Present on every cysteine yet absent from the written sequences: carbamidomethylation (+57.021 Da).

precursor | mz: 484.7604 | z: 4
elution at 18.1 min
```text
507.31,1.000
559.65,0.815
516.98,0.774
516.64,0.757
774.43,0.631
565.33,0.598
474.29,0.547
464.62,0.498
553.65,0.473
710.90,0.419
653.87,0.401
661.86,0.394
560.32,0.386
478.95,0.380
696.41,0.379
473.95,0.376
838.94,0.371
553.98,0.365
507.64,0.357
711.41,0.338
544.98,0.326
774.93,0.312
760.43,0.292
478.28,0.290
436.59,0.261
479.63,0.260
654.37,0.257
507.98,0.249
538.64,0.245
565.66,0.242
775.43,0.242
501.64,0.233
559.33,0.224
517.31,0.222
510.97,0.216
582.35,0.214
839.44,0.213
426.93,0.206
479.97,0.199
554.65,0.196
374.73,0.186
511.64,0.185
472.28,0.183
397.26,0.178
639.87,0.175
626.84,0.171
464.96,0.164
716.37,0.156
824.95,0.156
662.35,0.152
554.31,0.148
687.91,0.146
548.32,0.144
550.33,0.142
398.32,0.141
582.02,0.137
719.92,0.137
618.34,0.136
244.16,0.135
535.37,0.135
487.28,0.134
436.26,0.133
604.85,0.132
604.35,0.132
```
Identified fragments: b6++ at 397.26; y8++ at 507.64; y4 at 517.31; b4 at 535.37; b10++ at 653.87; b12++ at 774.43; b13++ at 838.94
Matches:
#1 RKIHEEEVRELQEQL (99%)
Molecular formula: C82H138N26O28
Explained intensity: 12%
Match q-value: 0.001
Measured neutral mass: 1935.012 Da
Residues whose order the peaks leave open: R1-H4, V8-E10, Q14-L15

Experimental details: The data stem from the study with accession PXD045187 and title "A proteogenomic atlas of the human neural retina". Organism(s): Homo sapiens. Conditions of this sample: material: neural retina; clinical group: healthy (no visual impairment). Digested with chymotrypsin. Tandem mass spectra were obtained on timsTOF Pro 2. The fragment scans are low resolution (about ±0.5 m/z).